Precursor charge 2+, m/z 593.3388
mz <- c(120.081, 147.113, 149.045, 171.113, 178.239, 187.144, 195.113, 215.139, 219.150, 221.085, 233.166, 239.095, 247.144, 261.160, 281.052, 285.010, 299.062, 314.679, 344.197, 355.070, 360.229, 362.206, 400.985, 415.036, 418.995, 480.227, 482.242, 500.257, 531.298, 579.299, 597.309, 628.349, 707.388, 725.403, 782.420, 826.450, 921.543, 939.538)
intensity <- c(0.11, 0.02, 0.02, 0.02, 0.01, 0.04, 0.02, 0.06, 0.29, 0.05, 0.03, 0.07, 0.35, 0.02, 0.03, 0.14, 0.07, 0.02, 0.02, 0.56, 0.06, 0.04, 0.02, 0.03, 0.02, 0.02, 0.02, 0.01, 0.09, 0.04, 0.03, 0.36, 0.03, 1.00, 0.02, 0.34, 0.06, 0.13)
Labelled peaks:
ion	m/z
y7	725.403
y6	628.349
b2	247.144
y8	826.450
a2	219.150
y9	939.538
imm(F)	120.081
y5	531.298
IT internal	215.139
b3	360.229
PPPGMV internal	579.299
FIT internal	362.206
IT-CO internal	187.144
FI-CO internal	233.166
FI internal	261.160
PPGMV internal	482.242
FIT-H2O internal	344.197
PPPGM internal	480.227
PP internal	195.113
y6^2	314.679
y1	147.113
Suggested sequence: VFITPPPGMVK
Confidence in the match: 0.99
Chemical formula: C57H92N12O13S
Calculated monoisotopic mass: 1184.6628 Da
Precursor mass error: +0.2 ppm
Explained intensity: 72%
Bond coverage: 6 of 10
Protein: RNA helicase (LOC113494800, A0A7E5VL67)
Location: 710-720
Organism: Trichoplusia ni
Neutral mass: 1184.663 Da
Stretches of unproven order: V1-F2, P7-V10

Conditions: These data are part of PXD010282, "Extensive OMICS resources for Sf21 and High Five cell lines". Organisms in this study: Spodoptera frugiperda and Trichoplusia ni. Recorded for this sample: strain: High Five; material: cells; extract: tryptic peptides, high pH reversed-phase prefractionated; method: MaxQuant Andromeda peak list, HCD FTMS. Protease: trypsin. Fragment m/z values are singly charged equivalents where a charge could be assigned, and as recorded otherwise.